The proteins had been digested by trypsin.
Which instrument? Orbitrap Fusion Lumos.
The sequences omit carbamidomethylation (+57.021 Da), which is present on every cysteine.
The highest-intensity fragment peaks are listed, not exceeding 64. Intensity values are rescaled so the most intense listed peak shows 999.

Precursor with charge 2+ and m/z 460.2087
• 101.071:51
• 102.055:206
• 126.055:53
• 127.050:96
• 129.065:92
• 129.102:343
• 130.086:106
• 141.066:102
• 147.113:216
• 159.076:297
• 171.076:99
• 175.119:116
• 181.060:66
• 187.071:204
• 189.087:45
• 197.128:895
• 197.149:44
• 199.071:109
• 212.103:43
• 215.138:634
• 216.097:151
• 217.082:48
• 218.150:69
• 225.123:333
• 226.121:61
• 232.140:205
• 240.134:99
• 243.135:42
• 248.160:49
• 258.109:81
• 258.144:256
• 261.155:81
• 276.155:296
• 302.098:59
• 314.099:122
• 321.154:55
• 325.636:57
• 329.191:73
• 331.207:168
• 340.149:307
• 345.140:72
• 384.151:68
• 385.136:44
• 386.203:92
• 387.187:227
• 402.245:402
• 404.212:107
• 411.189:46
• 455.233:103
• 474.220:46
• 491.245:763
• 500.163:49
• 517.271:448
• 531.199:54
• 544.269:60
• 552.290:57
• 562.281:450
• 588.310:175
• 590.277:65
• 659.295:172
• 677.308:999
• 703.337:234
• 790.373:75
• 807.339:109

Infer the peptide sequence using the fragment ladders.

The 2+ precursor ion, m/z 460.2087, has neutral mass 918.403 Da.

Take water plus a proton (19.018) as the start and read the y series from the C-terminus:
y1 175.119: +156.101 = R
y2 232.140: +57.021 = G
y3 331.207: +99.067 = V
y4 402.245: +71.038 = A
y5 517.271: +115.026 = D
y6 588.310: +71.039 = A
y7 703.337: +115.027 = D
y8 790.373: +87.036 = S
Remainder from the last y ion to MH+: 129.04 = E

Spectrum assigned to ESDADAVGR (calc. 918.404 Da).

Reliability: secure
Fragment matches: {"a1": 102.055, "y1": 175.119, "a2": 189.087, "b2-H2O": 199.071, "b2": 217.082, "y2": 232.140, "internal ADA": 258.109, "internal DAD": 302.098, "b3-H2O": 314.099, "y3": 331.207, "b4-H2O": 385.136, "y4": 402.245, "b5-H2O": 500.163, "y5": 517.271, "y6": 588.310, "y7": 703.337, "y8": 790.373}